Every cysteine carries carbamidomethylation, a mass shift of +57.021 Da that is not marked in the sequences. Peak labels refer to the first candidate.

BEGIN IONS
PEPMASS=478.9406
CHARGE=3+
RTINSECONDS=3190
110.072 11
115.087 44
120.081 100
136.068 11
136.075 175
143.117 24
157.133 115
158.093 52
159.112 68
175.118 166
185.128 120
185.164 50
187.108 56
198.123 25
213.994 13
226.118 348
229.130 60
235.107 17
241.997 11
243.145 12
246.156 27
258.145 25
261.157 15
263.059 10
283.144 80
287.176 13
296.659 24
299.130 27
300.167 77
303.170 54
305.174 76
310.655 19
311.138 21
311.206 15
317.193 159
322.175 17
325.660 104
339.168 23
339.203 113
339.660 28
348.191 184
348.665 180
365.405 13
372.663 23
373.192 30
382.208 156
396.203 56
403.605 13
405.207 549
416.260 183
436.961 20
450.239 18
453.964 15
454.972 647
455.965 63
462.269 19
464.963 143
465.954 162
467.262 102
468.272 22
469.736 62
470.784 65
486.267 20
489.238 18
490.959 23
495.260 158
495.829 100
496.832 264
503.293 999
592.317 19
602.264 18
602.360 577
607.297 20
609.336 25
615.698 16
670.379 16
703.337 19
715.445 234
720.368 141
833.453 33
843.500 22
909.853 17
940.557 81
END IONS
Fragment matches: y1+ = 175.118 | y2+ = 246.156 | y3+ = 317.193 | y4+ = 416.260 | y5+ = 503.293 | y6+ = 602.360 | y7+ = 715.445 | y8+ = 843.500 | y9+ = 940.557 | y9++ = 470.784 | b2+ = 185.128 | b3+ = 348.191 | b4+ = 495.260 | b5+ = 592.317 | b6+ = 720.368 | b7+ = 833.453 | y1-NH3+ = 158.093 | y2-NH3+ = 229.130 | y3-NH3+ = 300.167 | y5-NH3+ = 486.267 | y5-H2O++ = 243.145 | y9-NH3++ = 462.269 | b6-NH3+ = 703.337 | a2+ = 157.133 | a4+ = 467.262 | int(VS-CO) = 159.112 | int(VS) = 187.108 | int(PQ-CO) = 198.123 | int(PQ) = 226.118 | int(AY) = 235.107 | int(SVA) = 258.145 | int(YF-CO) = 283.144 | int(YF) = 311.138 | int(PQI) = 339.203 | imm. F = 120.081 | imm. Y = 136.075
Sequence: IAYFPQIVSVAAR
Probability correct: 99%
Chemical formula: C68H107N17O17 | Mass error: -2.2 ppm | Matched intensity: 59% | Species: Homo sapiens | Measured neutral mass: 1433.800 Da

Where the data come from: Source species: Homo sapiens. These are HCD spectra.